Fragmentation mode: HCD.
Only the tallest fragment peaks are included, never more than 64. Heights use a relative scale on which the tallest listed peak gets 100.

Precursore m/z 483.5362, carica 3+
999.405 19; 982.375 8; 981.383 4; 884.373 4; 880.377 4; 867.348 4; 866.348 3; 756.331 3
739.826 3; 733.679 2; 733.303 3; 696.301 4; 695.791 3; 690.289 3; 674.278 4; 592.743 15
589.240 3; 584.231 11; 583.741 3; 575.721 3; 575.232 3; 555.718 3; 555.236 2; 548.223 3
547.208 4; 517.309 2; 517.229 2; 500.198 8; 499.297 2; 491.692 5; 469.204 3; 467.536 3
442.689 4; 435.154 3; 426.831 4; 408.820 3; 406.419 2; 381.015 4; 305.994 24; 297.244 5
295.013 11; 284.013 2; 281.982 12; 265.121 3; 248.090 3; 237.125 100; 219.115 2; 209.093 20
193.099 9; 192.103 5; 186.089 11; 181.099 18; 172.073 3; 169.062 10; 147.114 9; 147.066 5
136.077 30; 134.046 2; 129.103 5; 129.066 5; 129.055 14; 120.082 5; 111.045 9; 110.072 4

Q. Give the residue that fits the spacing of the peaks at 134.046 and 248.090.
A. The interval measures 114.044 and matches asparagine (N), residue mass 114.043.

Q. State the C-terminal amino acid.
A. Aspartate, D.

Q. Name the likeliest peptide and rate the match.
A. TYGQN(deam)GHTHFGND
Confidence in the match: 0.99

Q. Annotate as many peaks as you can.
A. y1 (134.046); y2 (248.090); y5 (589.240); y6 (690.289); y8 (884.373); y8²⁺ (442.689); y9 (999.405); y9²⁺ (500.198); y11²⁺ (592.743); y12²⁺ (674.278); b2 (265.121); y4-NH3 (435.154); y8-H2O (866.348); y8-NH3 (867.348); y9-H2O (981.383); y9-NH3 (982.375); y9-NH3²⁺ (491.692); y10-NH3²⁺ (555.718); y11-H2O²⁺ (583.741); y11-NH3²⁺ (584.231); a2 (237.125); internal-GN (172.073); internal-GQ (186.089); immonium H (110.072); immonium F (120.082); immonium Y (136.077)

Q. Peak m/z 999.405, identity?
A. Identity of m/z 999.405: y9 - the last 9 residues (NGHTHFGND), charge 1+.

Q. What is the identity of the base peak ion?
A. m/z 237.125 is assigned as a2, that is, the first 2 residues (TY), charge 1+, minus CO.

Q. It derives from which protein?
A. Metal cation symporter ZIP8 (SLC39A8, Q9C0K1), residues 222 to 234.